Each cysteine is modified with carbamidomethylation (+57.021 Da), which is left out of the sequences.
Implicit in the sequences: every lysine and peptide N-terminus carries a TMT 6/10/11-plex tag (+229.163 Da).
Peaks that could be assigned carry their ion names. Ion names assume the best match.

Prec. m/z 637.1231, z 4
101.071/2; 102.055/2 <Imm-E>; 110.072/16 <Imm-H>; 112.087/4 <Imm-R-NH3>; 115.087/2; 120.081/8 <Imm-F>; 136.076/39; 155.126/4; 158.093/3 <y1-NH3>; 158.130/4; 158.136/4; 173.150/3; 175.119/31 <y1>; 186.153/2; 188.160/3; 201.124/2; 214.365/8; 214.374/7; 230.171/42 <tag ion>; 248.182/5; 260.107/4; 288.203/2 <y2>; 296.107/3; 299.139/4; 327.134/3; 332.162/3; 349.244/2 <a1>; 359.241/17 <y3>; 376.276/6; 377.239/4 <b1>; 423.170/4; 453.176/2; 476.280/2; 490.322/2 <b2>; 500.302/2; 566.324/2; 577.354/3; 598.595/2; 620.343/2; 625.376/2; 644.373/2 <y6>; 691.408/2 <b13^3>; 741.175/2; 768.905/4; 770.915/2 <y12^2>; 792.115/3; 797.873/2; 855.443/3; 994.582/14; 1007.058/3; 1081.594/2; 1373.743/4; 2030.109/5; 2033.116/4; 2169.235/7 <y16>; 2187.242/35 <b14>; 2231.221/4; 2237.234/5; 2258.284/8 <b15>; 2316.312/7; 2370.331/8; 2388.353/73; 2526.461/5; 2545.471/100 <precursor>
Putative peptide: FLASKGHSEKEVADAIR (very high, 98%)
PTMs: only the fixed ones
Molecular formula: C105[13C]12H192N27[15N]3O32
Theoretical neutral mass: 2544.4633 Da
Mass error: +0.0 ppm
Matched intensity: 51%
Backbone bonds with an ion: 8 of 16
Observed mass: 2544.463 Da

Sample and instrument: The biological material was derived from Homo sapiens. Protease used: trypsin. Spectrometer: Q Exactive HF-X. Peaks come from MaxQuant's processed lists, in which most multiply charged fragments are given as 1+.